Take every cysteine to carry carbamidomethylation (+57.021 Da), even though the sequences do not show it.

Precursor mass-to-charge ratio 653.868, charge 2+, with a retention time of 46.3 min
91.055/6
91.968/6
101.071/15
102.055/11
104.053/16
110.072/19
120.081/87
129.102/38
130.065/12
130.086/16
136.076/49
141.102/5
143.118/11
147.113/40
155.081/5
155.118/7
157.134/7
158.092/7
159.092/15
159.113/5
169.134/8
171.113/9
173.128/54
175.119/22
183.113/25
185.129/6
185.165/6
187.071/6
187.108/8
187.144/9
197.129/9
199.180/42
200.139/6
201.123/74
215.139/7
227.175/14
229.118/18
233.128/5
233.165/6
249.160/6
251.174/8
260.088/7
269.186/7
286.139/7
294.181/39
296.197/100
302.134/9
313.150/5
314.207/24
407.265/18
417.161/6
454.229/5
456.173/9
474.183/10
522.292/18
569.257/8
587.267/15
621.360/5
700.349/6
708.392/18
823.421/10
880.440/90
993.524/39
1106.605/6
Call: LSLLGDSVDIFK
Assignment confidence: confident, 99%
Chemical formula: C60H99N13O19
Calculated mass: 1305.7180 Da
Intensity explained: 71%
Cleavages seen: 10 of 11
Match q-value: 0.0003
Observed mass: 1305.721 Da
Order not fixed by the main ion series: L1-S2
Fragment ions: y1 (147.113) | y2 (294.181) | y3 (407.265) | y4 (522.292) | y5 (621.360) | y6 (708.392) | y7 (823.421) | y8 (880.440) | y9 (993.524) | y10 (1106.605) | b2 (201.123) | b3 (314.207) | y1-H2O (129.102) | y1-NH3 (130.086) | b2-H2O (183.113) | b3-H2O (296.197) | a2 (173.128) | internal LG-CO (143.118) | internal SV-CO (159.113) | internal LG (171.113) | internal SV (187.108) | internal LL-CO (199.180) | internal LL (227.175) | internal DI (229.118) | internal GDS (260.088) | internal LGD (286.139) | internal DSV (302.134) | internal DSVD (417.161) | immonium F (120.081)

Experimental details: Proteins were digested with trypsin. Fragmentation: HCD; instrument: Q Exactive.